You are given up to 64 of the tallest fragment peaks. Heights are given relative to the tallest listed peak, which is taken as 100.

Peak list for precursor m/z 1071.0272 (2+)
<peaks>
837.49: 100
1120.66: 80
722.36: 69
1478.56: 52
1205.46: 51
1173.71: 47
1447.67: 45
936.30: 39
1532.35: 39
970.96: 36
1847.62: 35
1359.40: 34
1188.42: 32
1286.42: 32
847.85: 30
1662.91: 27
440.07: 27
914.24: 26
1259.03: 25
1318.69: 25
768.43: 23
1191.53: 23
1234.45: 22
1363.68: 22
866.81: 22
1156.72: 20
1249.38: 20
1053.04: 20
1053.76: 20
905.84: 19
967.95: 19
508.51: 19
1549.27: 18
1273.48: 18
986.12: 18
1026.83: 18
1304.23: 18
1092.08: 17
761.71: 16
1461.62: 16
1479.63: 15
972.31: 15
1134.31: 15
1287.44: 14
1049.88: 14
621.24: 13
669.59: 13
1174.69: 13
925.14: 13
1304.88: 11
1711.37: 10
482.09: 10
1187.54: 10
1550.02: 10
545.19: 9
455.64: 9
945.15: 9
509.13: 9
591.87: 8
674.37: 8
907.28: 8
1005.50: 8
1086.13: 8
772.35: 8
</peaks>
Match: ISYDLADNEALVDTNNVFK
Certainty: 99%
Chemical formula: C94H145N23O34; Theoretical neutral mass: 2140.0324 Da; Precursor mass error: +3.5 ppm; Matched intensity: 40%; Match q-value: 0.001; Order taken from the database: I1-S2, Y3-D4, L5-A6, A10-L11, N15-V17, F18-K19
Interpreted peaks:
y5: 621.24
y6: 722.36
y7: 837.49
y8: 936.30
y17 2+: 970.96
y18-H2O 2+: 1005.50
y10: 1120.66
b11-H2O: 1187.54
b11: 1205.46
y11: 1249.38
y12: 1363.68
y13-NH3: 1461.62
y13: 1478.56
y13 isotope: 1479.63
y15: 1662.91
b17: 1847.62

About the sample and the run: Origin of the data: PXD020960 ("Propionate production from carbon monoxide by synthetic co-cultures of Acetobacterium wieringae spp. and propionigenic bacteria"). Species in the dataset: Acetobacterium wieringae and Anaerotignum neopropionicum DSM 3847. Sample details: strain: Acetobacterium wieringae strain JM + Anaerotignum neopropionicum DSM 3847; material: cell pellet; treatment: carbon monoxide with 20 mM acetate; medium: basal medium with 1 mM formate, 0.1 g/L yeast extract, 20 mM acetate, CO/N2/CO2 (50:30:20) headspace; time: day 15; extract: SDS lysate, in-gel trypsin digest; fraction: gel slice 4. The digest was prepared with trypsin. MS instrument: LTQ Orbitrap | fragmentation: CID. The fragment scans are low resolution (about ±0.5 m/z).